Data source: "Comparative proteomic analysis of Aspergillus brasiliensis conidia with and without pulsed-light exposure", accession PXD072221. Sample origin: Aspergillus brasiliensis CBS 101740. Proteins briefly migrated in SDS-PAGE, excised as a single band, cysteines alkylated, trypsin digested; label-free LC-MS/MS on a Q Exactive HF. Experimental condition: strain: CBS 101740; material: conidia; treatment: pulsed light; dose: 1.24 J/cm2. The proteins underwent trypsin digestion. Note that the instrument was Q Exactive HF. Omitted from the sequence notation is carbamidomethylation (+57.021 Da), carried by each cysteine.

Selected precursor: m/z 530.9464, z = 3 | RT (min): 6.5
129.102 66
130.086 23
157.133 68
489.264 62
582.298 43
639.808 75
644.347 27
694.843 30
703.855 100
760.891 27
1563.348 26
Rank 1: ALKDADRRPYEEK
Confidence: 90%
PTMs: none; Theoretical neutral mass: 1589.8162 Da; Precursor error: +0.8 ppm; Share of listed intensity explained: 85%; Source protein: Non-histone chromosomal protein 6 (ASPBRDRAFT_38469, A0A1L9UWR8); Precursor neutral mass: 1589.817 Da; Order not shown by the fragments: A1-L2, A5-D6, R7-K13
Peaks accounted for: {"y1-18": 129.102, "y1-17": 130.086, "a2": 157.133, "y7^2+": 489.264, "y9^2+": 582.298, "y10^2+": 639.808, "y11-18^2+": 694.843, "y11^2+": 703.855}